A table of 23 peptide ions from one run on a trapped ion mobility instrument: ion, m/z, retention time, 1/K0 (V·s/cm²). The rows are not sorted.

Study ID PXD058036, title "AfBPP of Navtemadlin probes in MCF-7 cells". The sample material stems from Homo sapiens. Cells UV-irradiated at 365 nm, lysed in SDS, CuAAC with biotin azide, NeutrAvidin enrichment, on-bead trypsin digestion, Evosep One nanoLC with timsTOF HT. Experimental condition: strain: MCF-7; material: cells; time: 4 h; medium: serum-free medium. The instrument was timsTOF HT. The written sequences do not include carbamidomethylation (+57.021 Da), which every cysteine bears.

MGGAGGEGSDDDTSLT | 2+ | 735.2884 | 6.5 min | 0.941
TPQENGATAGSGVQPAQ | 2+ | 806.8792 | 4.5 min | 0.982
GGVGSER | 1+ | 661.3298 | 12.2 min | 0.872
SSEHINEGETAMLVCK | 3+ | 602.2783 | 7.8 min | 0.879
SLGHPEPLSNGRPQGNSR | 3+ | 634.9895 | 4.7 min | 0.869
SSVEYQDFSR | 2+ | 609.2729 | 9.3 min | 0.867
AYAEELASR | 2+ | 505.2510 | 5.9 min | 0.858
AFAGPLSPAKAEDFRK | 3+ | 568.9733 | 8.5 min | 0.863
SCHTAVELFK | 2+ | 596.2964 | 8.1 min | 0.894
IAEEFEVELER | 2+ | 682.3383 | 20.2 min | 0.932
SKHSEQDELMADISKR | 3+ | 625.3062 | 7.7 min | 0.860
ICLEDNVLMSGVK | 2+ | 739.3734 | 14.9 min | 0.995
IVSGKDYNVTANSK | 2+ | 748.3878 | 4.7 min | 0.975
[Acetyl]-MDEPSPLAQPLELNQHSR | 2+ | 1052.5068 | 14.9 min | 1.229
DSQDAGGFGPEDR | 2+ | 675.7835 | 5.7 min | 0.907
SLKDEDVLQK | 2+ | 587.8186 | 6.2 min | 0.891
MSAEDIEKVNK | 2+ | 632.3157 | 6.5 min | 0.915
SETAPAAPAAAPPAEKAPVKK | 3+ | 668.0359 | 4.9 min | 0.864
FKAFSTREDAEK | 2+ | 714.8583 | 5.0 min | 0.950
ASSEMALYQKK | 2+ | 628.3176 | 5.0 min | 0.926
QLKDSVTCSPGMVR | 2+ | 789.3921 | 6.9 min | 1.007
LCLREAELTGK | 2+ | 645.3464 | 7.5 min | 0.938
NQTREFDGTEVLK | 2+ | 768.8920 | 9.6 min | 1.031